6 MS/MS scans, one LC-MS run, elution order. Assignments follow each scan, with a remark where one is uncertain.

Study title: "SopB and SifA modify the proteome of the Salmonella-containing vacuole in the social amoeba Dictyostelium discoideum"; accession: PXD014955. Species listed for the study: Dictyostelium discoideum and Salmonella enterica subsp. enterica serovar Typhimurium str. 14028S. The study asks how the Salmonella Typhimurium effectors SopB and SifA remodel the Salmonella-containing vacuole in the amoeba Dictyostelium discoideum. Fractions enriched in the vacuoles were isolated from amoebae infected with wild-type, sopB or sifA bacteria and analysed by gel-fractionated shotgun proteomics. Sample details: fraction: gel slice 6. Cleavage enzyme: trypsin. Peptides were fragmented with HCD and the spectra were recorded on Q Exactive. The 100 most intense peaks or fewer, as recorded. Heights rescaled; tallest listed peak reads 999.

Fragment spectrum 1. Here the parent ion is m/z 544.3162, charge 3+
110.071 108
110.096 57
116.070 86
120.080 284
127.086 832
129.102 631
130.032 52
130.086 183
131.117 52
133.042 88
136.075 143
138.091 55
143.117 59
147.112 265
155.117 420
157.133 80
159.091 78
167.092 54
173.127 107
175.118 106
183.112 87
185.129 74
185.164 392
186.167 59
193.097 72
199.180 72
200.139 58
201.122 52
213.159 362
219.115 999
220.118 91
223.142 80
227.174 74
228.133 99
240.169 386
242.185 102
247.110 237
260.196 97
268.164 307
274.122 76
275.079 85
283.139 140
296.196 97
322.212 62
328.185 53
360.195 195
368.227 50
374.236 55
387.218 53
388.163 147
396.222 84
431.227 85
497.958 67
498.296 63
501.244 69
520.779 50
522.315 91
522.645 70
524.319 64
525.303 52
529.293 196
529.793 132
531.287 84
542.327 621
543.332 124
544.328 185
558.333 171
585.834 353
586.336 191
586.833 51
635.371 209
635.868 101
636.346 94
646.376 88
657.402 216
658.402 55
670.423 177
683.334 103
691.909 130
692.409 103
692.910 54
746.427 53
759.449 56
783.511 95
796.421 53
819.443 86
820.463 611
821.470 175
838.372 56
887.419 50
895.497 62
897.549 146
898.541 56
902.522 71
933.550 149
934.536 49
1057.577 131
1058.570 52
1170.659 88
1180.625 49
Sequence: M[+15.9949]VLVLC[+57.0215]NLKPANLK via the M+2 peak
Probability: 99%
Peak identities: 147.112 [y1 +K], 260.196 [y2 +L], 374.236 [y3 +N], 223.142 [y4²⁺ +A], 542.327 [y5 +P], 670.423 [y6 +K], 783.511 [y7 +L], 897.549 [y8 +N], 1057.577 [y9 +C[+57.0215]], 529.293 [y9²⁺], 1170.659 [y10 +L], 585.834 [y10²⁺], 635.371 [y11²⁺ +V], 691.909 [y12²⁺ +L], 247.110 [b2 +M[+15.9949]V], 360.195 [b3 +L], 129.102 [y1-H2O], 130.086 [y1-NH3], 242.185 [y2-H2O], 525.303 [y5-NH3], 520.779 [y9-NH3²⁺], 183.112 [b2-CH4SO], 296.196 [b3-CH4SO], 895.497 [b8-CH4SO], 219.115 [a2], 283.139 [internal PAN], 388.163 [internal LC[+57.0215]N], 396.222 [internal PANL], 501.244 [internal LC[+57.0215]NL], 133.042 [immonium C(cam)], 220.118 [a2 M+1], 529.793 [y9²⁺ M+1], 543.332 [y5 M+1], 586.336 [y10²⁺ M+1], 586.833 [y10²⁺ M+2], 635.868 [y11²⁺ M+1], 692.409 [y12²⁺ M+1], 692.910 [y12²⁺ M+2]

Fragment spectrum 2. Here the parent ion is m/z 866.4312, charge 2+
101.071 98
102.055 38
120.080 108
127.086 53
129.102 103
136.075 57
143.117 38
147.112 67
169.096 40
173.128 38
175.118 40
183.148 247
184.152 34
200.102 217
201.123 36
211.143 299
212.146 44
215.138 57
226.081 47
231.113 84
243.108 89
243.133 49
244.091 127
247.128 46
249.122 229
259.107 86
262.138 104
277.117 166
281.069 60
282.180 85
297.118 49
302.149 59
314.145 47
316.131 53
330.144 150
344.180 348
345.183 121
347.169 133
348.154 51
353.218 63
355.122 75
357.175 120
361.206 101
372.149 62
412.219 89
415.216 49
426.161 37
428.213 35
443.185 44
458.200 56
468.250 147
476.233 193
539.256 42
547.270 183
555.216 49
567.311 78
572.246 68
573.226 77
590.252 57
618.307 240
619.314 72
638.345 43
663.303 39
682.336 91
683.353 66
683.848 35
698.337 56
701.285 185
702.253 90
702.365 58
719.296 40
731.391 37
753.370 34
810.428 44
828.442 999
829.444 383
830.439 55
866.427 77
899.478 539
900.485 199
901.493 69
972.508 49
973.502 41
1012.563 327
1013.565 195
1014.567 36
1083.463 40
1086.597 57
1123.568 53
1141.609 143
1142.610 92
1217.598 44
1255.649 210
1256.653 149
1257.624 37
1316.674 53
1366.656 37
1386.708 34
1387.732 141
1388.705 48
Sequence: EFAQNELAPIAADVDK via the M+1 peak
Probability: 99%
Peak identities: 147.112 [y1 +K], 262.138 [y2 +D], 361.206 [y3 +V], 476.233 [y4 +D], 547.270 [y5 +A], 618.307 [y6 +A], 731.391 [y7 +I], 828.442 [y8 +P], 899.478 [y9 +A], 1012.563 [y10 +L], 1141.609 [y11 +E], 277.117 [b2 +EF], 348.154 [b3 +A], 590.252 [b5 +QN], 719.296 [b6 +E], 129.102 [y1-H2O], 344.180 [y3-NH3], 810.428 [y8-H2O], 683.353 [y13-H2O²⁺], 259.107 [b2-H2O], 330.144 [b3-H2O], 458.200 [b4-H2O], 572.246 [b5-H2O], 573.226 [b5-NH3], 701.285 [b6-H2O], 102.055 [a1], 249.122 [a2], 169.096 [internal AP], 183.148 [internal PI-CO], 200.102 [internal AQ], 211.143 [internal PI], 215.138 [internal EL-CO], 226.081 [internal NE-H2O], 243.108 [internal QN], 243.133 [internal EL], 244.091 [internal NE], 282.180 [internal LAP], 314.145 [internal AQN], 347.169 [internal FAQ], 353.218 [internal APIA], 357.175 [internal NEL], 372.149 [internal QNE], 428.213 [internal NELA], 443.185 [internal AQNE], 567.311 [internal PIAADV], 101.071 [immonium Q], 120.080 [immonium F], 184.152 [internal PI-CO M+1], 212.146 [internal PI M+1], 345.183 [y3-NH3 M+1], 619.314 [y6 M+1], 829.444 [y8 M+1], 900.485 [y9 M+1], 901.493 [y9 M+2], 1013.565 [y10 M+1], 1014.567 [y10 M+2], 1142.610 [y11 M+1]

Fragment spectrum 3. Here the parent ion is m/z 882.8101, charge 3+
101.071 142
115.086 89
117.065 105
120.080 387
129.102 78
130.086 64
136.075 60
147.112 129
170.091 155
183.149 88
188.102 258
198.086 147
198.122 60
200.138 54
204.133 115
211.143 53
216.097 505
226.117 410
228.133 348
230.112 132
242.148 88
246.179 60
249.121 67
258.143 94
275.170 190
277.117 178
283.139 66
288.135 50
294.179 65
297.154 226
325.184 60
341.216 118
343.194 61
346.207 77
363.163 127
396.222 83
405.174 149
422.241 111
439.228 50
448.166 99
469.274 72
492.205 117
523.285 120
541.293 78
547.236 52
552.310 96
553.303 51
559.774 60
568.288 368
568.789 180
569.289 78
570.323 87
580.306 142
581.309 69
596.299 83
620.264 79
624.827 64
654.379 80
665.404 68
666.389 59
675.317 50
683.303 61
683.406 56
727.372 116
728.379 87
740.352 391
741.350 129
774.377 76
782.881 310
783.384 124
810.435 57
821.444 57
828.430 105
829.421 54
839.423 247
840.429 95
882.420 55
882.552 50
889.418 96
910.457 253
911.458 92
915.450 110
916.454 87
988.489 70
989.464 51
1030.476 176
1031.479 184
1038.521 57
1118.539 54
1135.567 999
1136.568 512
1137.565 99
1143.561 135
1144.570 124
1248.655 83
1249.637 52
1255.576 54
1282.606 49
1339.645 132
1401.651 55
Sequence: INLQTISSPLTTQLPQAVGSSYAQK via the M+1 peak
Probability: 99%
Peak identities: 147.112 [y1 +K], 275.170 [y2 +Q], 346.207 [y3 +A], 596.299 [y5 +SY], 740.352 [y7 +GS], 839.423 [y8 +V], 910.457 [y9 +A], 1038.521 [y10 +Q], 1135.567 [y11 +P], 568.288 [y11²⁺], 1248.655 [y12 +L], 624.827 [y12²⁺], 228.133 [b2 +IN], 341.216 [b3 +L], 469.274 [b4 +Q], 570.323 [b5 +T], 683.406 [b6 +I], 129.102 [y1-H2O], 130.086 [y1-NH3], 258.143 [y2-NH3], 1118.539 [y11-NH3], 559.774 [y11-NH3²⁺], 552.310 [b5-H2O], 200.138 [a2], 297.154 [internal PQA], 325.184 [internal LQT-H2O], 343.194 [internal LQT], 363.163 [internal YAQ], 396.222 [internal PQAV], 541.293 [internal PLTTQ], 654.379 [internal PLTTQL], 101.071 [immonium Q], 136.075 [immonium Y], 568.789 [y11²⁺ M+1], 569.289 [y11²⁺ M+2], 741.350 [y7 M+1], 840.429 [y8 M+1], 911.458 [y9 M+1], 1136.568 [y11 M+1], 1137.565 [y11 M+2]

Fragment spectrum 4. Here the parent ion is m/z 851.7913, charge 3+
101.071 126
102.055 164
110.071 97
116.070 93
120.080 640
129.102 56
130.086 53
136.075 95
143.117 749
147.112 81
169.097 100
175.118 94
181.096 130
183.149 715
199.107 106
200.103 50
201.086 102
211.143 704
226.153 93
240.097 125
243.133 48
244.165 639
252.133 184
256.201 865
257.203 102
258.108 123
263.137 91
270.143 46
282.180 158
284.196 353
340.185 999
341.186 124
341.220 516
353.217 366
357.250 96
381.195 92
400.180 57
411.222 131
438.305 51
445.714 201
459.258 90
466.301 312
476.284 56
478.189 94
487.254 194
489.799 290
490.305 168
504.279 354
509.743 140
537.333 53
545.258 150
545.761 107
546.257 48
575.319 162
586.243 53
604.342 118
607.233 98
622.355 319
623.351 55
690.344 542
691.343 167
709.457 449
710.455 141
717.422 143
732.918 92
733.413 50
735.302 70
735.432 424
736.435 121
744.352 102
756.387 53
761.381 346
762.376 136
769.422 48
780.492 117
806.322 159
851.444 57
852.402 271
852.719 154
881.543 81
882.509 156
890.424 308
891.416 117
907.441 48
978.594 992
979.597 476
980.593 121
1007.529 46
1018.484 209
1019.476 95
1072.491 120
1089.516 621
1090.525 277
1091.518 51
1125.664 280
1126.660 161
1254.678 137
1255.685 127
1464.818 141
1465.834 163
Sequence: [+57.0215]-IIGYADAEQAPIEFPTAPALAIPK
Probability: 80%
Lower-ranked matches: none of these - 20%
Peak identities: 147.112 [y1 +K], 244.165 [y2 +P], 357.250 [y3 +I], 709.457 [y7], 780.492 [y8 +A], 881.543 [y9 +T], 978.594 [y10 +P], 489.799 [y10²⁺], 1125.664 [y11 +F], 1464.818 [y14 +PIE], 732.918 [y14²⁺], 284.196 [b2 +[+57.0215]-II], 341.220 [b3 +G], 504.279 [b4 +Y], 575.319 [b5 +A], 690.344 [b6 +D], 761.381 [b7 +A], 890.424 [b8 +E], 1018.484 [b9 +Q], 1089.516 [b10 +A], 129.102 [y1-H2O], 130.086 [y1-NH3], 226.153 [y2-H2O], 1072.491 [b10-NH3], 143.117 [a1], 256.201 [a2], 476.284 [a4], 169.097 [internal AP], 181.096 [internal PT-H2O], 183.149 [internal PI-CO], 199.107 [internal PT], 200.103 [internal QA], 201.086 [internal AE], 211.143 [internal PI], 240.097 [internal EQ-H2O], 243.133 [internal IE], 252.133 [internal PTA-H2O], 258.108 [internal EQ], 270.143 [internal PTA], 282.180 [internal API], 340.185 [internal PIE], 353.217 [internal APAL], 400.180 [internal AEQA], 411.222 [internal APIE], 466.301 [internal PALAI], 487.254 [internal PIEF], 101.071 [immonium Q], 102.055 [immonium E], 120.080 [immonium F], 136.075 [immonium Y], 257.203 [a2 M+1], 341.186 [internal PIE M+1], 490.305 [y10²⁺ M+1], 691.343 [b6 M+1], 710.455 [y7 M+1], 733.413 [y14²⁺ M+1], 979.597 [y10 M+1], 980.593 [y10 M+2], 1090.525 [b10 M+1], 1091.518 [b10 M+2], 1126.660 [y11 M+1], 1465.834 [y14 M+1]

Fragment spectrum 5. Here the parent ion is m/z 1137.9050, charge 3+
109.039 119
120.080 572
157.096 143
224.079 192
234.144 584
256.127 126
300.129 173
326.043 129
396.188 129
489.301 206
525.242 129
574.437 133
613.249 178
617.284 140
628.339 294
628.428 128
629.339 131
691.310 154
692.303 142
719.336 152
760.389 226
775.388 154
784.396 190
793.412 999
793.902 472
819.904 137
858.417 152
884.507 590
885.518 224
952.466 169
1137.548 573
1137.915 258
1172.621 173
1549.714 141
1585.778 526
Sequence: NGQLYAINPEFGFFGVAPGTSASSNPNALAAISK via the M+1 peak
Probability: 60%
Lower-ranked matches: none of these - 40%
Peak identities: 234.144 [y2 +SK], 489.301 [y5 +AAI], 884.507 [y9], 1172.621 [y12 +SSN], 793.412 [y17²⁺], 300.129 [b3 +NGQ], 760.389 [b7], 784.396 [y17-H2O²⁺], 396.188 [b4-NH3], 157.096 [internal GV], 256.127 [internal PGT], 120.080 [immonium F], 885.518 [y9 M+1]

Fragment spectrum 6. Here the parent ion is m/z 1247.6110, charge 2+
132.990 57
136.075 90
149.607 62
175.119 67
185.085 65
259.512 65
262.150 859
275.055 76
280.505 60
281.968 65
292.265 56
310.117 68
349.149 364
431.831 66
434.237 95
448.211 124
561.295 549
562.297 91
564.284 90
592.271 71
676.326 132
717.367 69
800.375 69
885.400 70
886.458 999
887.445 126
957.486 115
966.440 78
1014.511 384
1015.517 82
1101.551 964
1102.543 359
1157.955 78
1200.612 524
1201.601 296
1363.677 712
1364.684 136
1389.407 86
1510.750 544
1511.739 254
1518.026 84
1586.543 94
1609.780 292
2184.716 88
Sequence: YANLFQM[+15.9949]VFYVSGAPIDLADSR via the M+1 peak
Probability: 99%
Peak identities: 175.119 [y1 +R], 262.150 [y2 +S], 448.211 [y4 +AD], 561.295 [y5 +L], 676.326 [y6 +D], 886.458 [y8 +PI], 957.486 [y9 +A], 1014.511 [y10 +G], 1101.551 [y11 +S], 1200.612 [y12 +V], 1363.677 [y13 +Y], 1510.750 [y14 +F], 349.149 [b3 +YAN], 592.271 [b5-NH3], 966.440 [b8-NH3], 136.075 [immonium Y], 562.297 [y5 M+1], 1015.517 [y10 M+1], 1364.684 [y13 M+1]